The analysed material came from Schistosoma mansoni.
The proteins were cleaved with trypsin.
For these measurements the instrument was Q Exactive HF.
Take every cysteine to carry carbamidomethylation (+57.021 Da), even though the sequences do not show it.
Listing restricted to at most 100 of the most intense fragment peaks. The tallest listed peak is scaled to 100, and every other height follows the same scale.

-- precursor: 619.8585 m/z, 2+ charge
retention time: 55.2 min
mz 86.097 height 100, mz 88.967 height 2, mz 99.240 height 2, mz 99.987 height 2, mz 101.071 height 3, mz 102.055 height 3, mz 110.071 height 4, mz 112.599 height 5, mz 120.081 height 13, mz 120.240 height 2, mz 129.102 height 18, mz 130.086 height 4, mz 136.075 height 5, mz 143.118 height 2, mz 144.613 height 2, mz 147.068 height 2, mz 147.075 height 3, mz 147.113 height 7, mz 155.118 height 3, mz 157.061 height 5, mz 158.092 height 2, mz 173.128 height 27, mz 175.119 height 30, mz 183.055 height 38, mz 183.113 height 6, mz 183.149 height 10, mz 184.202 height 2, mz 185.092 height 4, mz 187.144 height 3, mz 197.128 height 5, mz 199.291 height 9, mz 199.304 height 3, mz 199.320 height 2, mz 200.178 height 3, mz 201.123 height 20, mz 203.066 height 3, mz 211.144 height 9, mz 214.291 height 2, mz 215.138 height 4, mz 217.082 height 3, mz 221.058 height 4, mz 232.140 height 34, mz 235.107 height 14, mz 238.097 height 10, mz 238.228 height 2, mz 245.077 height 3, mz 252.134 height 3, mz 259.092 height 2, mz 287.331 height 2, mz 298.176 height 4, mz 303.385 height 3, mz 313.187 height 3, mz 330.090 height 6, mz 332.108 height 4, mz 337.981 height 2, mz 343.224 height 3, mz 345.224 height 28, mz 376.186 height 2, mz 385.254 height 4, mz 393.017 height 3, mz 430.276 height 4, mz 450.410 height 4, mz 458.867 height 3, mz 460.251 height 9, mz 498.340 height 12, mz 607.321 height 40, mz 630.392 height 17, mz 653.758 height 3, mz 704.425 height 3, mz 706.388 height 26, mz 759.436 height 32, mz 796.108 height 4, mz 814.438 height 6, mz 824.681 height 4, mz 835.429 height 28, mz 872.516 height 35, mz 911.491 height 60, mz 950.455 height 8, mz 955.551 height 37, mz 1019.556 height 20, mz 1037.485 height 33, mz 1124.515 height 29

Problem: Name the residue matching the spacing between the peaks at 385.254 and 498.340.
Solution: Gap of 113.086 observed, consistent with residue mass 113.084 for leucine or isoleucine (L/I).

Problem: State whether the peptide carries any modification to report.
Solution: No, nothing to report.

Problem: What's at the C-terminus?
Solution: Arginine (R).

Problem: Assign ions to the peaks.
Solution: y(1) +R (175.12) | y(3) +PL (385.25) | y(4) +L (498.34) | y(7) +SND (814.44) | y(8) +P (911.49) | b(2) +LT (215.14) | y(1)-NH3 (158.09) | b(2)-H2O (197.13) | a(2) (187.14) | int IPS (298.18) | immonium L/I (86.10)

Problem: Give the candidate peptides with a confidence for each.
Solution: LTIPSNDLPLR, near certain, 99%
Likely interfering peptide: LSSDEVFDIGR/2 at m/z 619.31, with b(2) (201.12) | y(2) (232.14) | y(3) (345.22) | y(4) (460.25) | y(5) (607.32) | y(6) (706.39) | y(7) (835.43) | y(8) (950.46) | y(9) (1037.49) | y(10) (1124.52)